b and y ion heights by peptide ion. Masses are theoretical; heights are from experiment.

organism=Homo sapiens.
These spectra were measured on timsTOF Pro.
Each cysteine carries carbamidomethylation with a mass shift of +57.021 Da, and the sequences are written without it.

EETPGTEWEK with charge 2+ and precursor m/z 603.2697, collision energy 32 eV
mass: 276.155, height: 639, ann: y2+; mass: 462.235, height: 999, ann: y3+; mass: 591.277, height: 297, ann: y4+; mass: 692.325, height: 486, ann: y5+
mass: 749.346, height: 684, ann: y6+; mass: 846.399, height: 864, ann: y7+; mass: 947.447, height: 765, ann: y8+

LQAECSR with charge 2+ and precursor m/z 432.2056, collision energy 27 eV
mass: 262.151, height: 212, ann: y2+; mass: 422.182, height: 164, ann: y3+; mass: 551.224, height: 162, ann: y4+; mass: 622.261, height: 999, ann: y5+
mass: 750.320, height: 414, ann: y6+

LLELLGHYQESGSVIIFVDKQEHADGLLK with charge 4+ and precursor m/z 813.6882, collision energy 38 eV
mass: 215.655, height: 43, ann: y4++; mass: 227.175, height: 554, ann: b2+; mass: 356.218, height: 573, ann: b3+; mass: 430.302, height: 525, ann: y4+
mass: 545.329, height: 601, ann: y5+; mass: 569.814, height: 663, ann: y10++; mass: 582.386, height: 407, ann: b5+; mass: 598.819, height: 568, ann: b10++
mass: 616.366, height: 275, ann: y6+; mass: 642.335, height: 582, ann: b11++; mass: 676.862, height: 137, ann: y12++; mass: 714.362, height: 47, ann: b13++
mass: 750.396, height: 587, ann: y13++; mass: 753.425, height: 568, ann: y7+; mass: 806.938, height: 999, ann: y14++; mass: 820.438, height: 265, ann: b15++
mass: 863.480, height: 847, ann: y15++; mass: 876.980, height: 194, ann: b16++; mass: 882.468, height: 199, ann: y8+; mass: 939.530, height: 284, ann: b8+
mass: 956.531, height: 360, ann: y17++; mass: 985.041, height: 383, ann: y18++; mass: 1000.049, height: 402, ann: b18++; mass: 1010.527, height: 459, ann: y9+
mass: 1028.557, height: 275, ann: y19++; mass: 1067.588, height: 90, ann: b9+; mass: 1093.079, height: 232, ann: y20++; mass: 1138.621, height: 312, ann: y10+
mass: 1157.108, height: 379, ann: y21++; mass: 1196.631, height: 57, ann: b10+; mass: 1427.717, height: 237, ann: b13+